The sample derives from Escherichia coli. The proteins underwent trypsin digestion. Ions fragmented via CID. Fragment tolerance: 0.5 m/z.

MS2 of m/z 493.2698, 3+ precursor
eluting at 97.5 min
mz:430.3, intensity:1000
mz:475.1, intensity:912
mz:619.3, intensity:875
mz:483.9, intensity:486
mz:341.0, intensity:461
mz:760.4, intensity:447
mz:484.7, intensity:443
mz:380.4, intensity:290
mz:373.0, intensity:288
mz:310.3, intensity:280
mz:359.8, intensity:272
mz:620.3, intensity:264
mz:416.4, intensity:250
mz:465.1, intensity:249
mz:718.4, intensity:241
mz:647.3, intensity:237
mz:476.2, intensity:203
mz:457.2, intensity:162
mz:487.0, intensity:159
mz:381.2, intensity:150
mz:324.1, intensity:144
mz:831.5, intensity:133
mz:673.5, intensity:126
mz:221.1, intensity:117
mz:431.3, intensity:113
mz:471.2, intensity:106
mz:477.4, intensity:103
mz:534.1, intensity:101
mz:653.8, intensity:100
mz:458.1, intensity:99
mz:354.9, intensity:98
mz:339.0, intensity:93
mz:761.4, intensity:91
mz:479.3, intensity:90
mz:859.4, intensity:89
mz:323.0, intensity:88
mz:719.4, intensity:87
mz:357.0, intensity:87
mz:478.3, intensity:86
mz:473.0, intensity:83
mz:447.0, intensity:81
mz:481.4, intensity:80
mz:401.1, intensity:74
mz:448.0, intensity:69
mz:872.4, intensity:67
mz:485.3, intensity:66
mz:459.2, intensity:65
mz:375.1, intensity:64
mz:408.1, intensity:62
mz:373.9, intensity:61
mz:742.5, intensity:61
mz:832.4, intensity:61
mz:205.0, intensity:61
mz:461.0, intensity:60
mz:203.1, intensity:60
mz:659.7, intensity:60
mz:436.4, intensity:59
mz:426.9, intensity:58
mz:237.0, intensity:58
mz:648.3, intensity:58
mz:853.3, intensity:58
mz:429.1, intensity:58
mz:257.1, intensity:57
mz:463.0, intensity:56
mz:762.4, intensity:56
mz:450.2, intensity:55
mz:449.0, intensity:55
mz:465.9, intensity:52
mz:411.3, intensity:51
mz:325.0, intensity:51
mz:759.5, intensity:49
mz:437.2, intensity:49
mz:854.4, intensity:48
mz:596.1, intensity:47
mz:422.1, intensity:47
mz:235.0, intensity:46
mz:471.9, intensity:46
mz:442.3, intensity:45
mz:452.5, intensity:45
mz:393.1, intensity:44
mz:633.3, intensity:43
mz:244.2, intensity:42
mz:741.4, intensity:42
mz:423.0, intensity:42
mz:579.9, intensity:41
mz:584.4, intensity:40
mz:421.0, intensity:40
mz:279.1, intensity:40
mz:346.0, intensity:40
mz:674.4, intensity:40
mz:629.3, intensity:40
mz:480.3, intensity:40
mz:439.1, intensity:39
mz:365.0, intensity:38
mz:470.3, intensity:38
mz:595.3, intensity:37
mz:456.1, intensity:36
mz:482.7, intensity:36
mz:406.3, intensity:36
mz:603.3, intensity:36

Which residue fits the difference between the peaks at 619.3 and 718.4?
Measured gap 99.1 versus residue mass 99.1: a match to valine (V).

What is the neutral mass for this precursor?
Multiplying (m/z − 1.00728) by 3 gives a neutral mass of 1476.788 Da.

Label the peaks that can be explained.
y3 +IDK 375.1, y5 +PF 619.3, y5²⁺ 310.3, y6 +V 718.4, y6²⁺ 359.8, y7 +I 831.5, y7²⁺ 416.4, y8²⁺ +L 473.0, b2 +M(ox)S 235.0, b5 +ADL 534.1, b6 +L 647.3, b6²⁺ 324.1, b7 +I 760.4, b8 +V 859.4, b8²⁺ 430.3, y5+i 620.3, b6+i 648.3, y6+i 719.4, b7+i 761.4, y7+i 832.4

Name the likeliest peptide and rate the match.
M(ox)SADLLIVPFIDK
Confidence: 0.99
Could also be: n/a

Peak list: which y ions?
y3, y5, y6, y7 and y8.

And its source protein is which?
Universal stress protein D (uspD, P0AAB8), residues 130 to 142.